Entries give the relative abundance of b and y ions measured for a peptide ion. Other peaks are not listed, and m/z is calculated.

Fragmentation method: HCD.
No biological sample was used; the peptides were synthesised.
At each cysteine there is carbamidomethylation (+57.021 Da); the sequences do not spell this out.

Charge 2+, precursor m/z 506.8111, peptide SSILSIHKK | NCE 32
  725.467(9999) (y6)
  612.383(8422) (y5)
  288.155(2470) (b3)
  419.779(2402) (y7^2)
  412.267(2267) (y3)
  838.551(2192) (y7)
  175.071(2149) (b2)
  147.113(1817) (y1)
  275.208(1554) (y2)
  463.295(1506) (y8^2)
  525.351(1307) (y4)
  363.237(1090) (y6^2)
  401.239(426) (b4)
  866.509(420) (b8)
  738.414(372) (b7)
  488.271(306) (b5)
  925.583(275) (y8)
  306.695(114) (y5^2)

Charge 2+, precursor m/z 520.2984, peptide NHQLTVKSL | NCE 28
  252.109(9999) (b2)
  219.134(6254) (y2)
  693.368(5615) (b6)
  454.751(5165) (b8^2)
  347.229(5019) (y3)
  788.488(3923) (y7)
  380.168(3540) (b3)
  463.277(3235) (y8^2)
  594.299(3088) (b5)
  493.252(2929) (b4)
  660.429(2412) (y6)
  821.463(2008) (b7)
  547.345(1445) (y5)
  132.102(1323) (y1)
  446.297(610) (y4)
  411.235(424) (b7^2)
  110.071(422) (immonium H)
  297.653(184) (b5^2)
  908.495(184) (b8)

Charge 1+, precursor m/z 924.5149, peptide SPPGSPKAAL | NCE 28
  499.324(9999) (y5)
  837.483(5942) (y9)
  740.430(5532) (y8)
  793.420(4785) (b9)
  722.383(4477) (b8)
  426.198(2420) (b5)
  185.092(2401) (b2)
  651.346(1784) (b7)
  339.166(1593) (b4)
  586.356(1203) (y6)
  282.145(795) (b3)

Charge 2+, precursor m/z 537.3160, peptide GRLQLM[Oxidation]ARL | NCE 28
  471.769(9999) (b8^2)
  860.502(4921) (y7)
  132.102(3952) (y1)
  214.130(3823) (b2)
  715.392(3569) (b6)
  747.418(3166) (y6)
  619.360(2983) (y5)
  786.429(2800) (b7)
  568.357(2427) (b5)
  455.272(2381) (b4)
  310.183(2044) (y5^2)
  506.276(1763) (y4)
  430.755(1680) (y7^2)
  359.240(1640) (y3)
  327.214(1323) (b3)
  288.203(889) (y2)
  358.200(842) (b6^2)

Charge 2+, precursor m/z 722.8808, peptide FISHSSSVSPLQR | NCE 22
  592.805(9999) (y11^2)
  960.511(4609) (y9)
  549.289(3733) (y10^2)
  600.346(3613) (y5)
  873.479(3357) (y8)
  513.314(2514) (y4)
  572.283(2372) (b5)
  485.251(2102) (b4)
  786.447(1628) (y7)
  1184.602(1501) (y11)
  699.415(1278) (y6)
  845.415(1267) (b8)
  932.447(1258) (b9)
  659.315(1068) (b6)
  649.347(975) (y12^2)
  175.119(829) (y1)
  746.347(688) (b7)
  261.160(558) (b2)
  1097.570(550) (y10)
  1270.643(406) (b12)
  348.192(258) (b3)
  303.178(192) (y2)

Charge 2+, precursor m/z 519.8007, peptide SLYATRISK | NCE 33
  838.478(9999) (y7)
  675.415(6591) (y6)
  419.743(3881) (y7^2)
  201.123(2712) (b2)
  604.378(2702) (y5)
  692.373(1036) (b6)
  476.285(948) (y8^2)
  234.145(644) (y2)
  364.187(612) (b3)
  147.113(600) (y1)
  503.330(408) (y4)
  892.489(271) (b8)
  805.457(228) (b7)
  338.211(194) (y6^2)
  347.229(175) (y3)
  951.562(107) (y8)
  346.690(107) (b6^2)
  435.224(100) (b4)
  302.692(31) (y5^2)